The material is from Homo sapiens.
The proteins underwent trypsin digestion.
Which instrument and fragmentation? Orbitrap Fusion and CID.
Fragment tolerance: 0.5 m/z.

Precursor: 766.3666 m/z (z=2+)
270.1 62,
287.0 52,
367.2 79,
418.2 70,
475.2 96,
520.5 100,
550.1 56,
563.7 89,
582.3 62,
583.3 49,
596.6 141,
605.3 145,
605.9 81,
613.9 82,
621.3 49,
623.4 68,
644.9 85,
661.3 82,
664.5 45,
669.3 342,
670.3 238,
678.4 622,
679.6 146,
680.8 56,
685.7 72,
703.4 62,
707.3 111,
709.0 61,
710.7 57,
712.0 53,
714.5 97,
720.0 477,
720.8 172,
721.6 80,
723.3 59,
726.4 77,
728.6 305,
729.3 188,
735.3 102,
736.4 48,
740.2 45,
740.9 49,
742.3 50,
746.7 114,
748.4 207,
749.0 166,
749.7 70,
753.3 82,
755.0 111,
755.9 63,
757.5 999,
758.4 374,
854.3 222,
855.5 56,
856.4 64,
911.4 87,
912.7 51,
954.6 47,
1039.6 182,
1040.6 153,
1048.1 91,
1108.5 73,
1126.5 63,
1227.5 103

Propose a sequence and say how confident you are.
[+229.1629]-HSQSGQGQSTQTG
P(correct): 0.99
Next best: none in contention

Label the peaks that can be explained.
757.5 → precursor-H2O(2+)
678.4 → y7
720.0 → b12-H2O(2+)
669.3 → b4
854.3 → b6
1039.6 → b8
1040.6 → b8 isotope
679.6 → y7 isotope
1227.5 → b10
520.5 → b8(2+)
475.2 → y5-H2O
911.4 → b7
661.3 → y7-NH3
367.2 → b1
726.4 → b5
1108.5 → b9-H2O
1126.5 → b9
582.3 → b3
855.5 → b6 isotope
621.3 → y6

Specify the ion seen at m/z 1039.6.
m/z 1039.6 is b8: the first 8 residues (HSQSGQGQ), charge 1+.

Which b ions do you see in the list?
b1, b3, b4, b5, b6, b7, b8, b9 and b10.

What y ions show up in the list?
y6 and y7.

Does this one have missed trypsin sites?
No, none.